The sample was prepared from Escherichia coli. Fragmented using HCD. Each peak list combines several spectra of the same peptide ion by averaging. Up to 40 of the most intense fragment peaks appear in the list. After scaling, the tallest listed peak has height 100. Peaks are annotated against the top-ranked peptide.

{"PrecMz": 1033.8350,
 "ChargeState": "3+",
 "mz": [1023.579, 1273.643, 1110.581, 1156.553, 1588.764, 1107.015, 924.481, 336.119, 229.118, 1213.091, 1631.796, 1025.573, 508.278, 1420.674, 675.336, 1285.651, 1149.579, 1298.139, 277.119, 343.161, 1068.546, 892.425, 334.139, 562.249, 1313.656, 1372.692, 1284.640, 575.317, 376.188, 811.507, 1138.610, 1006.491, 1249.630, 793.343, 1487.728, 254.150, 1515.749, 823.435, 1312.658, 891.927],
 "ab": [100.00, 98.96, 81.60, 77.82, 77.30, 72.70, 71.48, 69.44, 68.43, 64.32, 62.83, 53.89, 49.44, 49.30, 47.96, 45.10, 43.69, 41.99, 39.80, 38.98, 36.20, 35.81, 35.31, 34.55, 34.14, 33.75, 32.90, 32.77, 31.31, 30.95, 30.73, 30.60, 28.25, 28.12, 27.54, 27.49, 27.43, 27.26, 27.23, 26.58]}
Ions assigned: 575.317 [y5]; 1420.674 [y13]; 1588.764 [y15 +PA]; 891.927 [y17^2+ +GH]; 1107.015 [y21^2+]; 1156.553 [y22^2+ +V]; 1213.091 [y23^2+ +L]; 1298.139 [y25^2+ +GL]; 229.118 [b2 +DL]; 376.188 [b3 +F]; 562.249 [b5 +EG]; 675.336 [b6 +L]; 254.150 [internal PGV]; 334.139 [internal FEG]; 892.425 [y17^2+ isotope]
Likeliest peptide: DLFEGLLVSDLDGHPAPGVAESW(+3.99)DNKDAK
Certainty: strong, 90%
Lower-ranked matches: none
Elemental formula: C136H207N35O48
Intensity explained: 39%
Bonds covered: 11 of 28
Protein match: Periplasmic oligopeptide-binding protein OppA (oppA, P23843)
Protein's organism: Escherichia coli